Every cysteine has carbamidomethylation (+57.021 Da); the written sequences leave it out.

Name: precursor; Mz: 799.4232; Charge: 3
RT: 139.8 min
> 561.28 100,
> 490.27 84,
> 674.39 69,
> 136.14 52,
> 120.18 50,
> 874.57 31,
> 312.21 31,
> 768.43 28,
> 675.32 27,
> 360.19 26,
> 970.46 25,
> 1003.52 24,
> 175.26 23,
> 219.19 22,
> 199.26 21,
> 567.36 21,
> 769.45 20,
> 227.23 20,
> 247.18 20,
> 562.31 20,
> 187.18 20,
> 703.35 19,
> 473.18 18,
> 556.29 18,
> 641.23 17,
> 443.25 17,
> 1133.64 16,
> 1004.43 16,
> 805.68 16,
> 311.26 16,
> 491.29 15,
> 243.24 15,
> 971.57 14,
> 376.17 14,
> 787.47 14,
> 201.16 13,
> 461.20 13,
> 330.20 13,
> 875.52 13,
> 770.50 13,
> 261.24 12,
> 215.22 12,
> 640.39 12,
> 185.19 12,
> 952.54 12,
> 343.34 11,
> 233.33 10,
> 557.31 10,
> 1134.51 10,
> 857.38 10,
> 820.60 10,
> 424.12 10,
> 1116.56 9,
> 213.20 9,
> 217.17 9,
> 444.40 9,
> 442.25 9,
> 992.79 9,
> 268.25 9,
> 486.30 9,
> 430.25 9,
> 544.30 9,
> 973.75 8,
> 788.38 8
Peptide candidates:
  M[Oxidation]VLTIEPGIYFIESLLAPW[Dioxidation]R | fairly high, 90%
Calculated monoisotopic mass: 2395.2498 Da
Precursor mass error: -0.8 ppm
Cleavages seen: 15 of 19
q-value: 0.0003
Residues whose order the peaks leave open: M1-V2, I5-E6, P7-G8, P18-W19
What each peak is: 120.18 [immonium F], 136.14 [immonium Y], 175.26 [y(1)], 219.19 [a(2)], 247.18 [b(2)], 360.19 [b(3)], 376.17 [y(2)-NH3], 443.25 [b(4)-H2O], 461.20 [b(4)], 473.18 [y(3)-NH3], 490.27 [y(3)], 491.29 [y(3) isotope], 544.30 [y(4)-NH3], 556.29 [b(5)-H2O], 561.28 [y(4)], 562.31 [y(4) isotope], 567.36 [b(10)++], 674.39 [y(5)], 675.32 [y(5) isotope], 703.35 [b(6)], 787.47 [y(6)], 788.38 [y(6) isotope], 805.68 [b(14)++], 857.38 [b(8)], 874.57 [y(7)], 875.52 [y(7) isotope], 952.54 [b(9)-H2O], 970.46 [b(9)], 971.57 [b(9) isotope], 1003.52 [y(8)], 1004.43 [y(8) isotope], 1116.56 [y(9)], 1133.64 [b(10)], 1134.51 [b(10) isotope]

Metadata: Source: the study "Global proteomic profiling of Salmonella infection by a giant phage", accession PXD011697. Recorded for this sample: organism: Salmonella enterica serovar Typhimurium; material: cells; medium: M9CA medium with glucose. Proteolysis was carried out with trypsin. Instrument of acquisition: Orbitrap Fusion Lumos. Fragment m/z values are accurate only to about 0.5.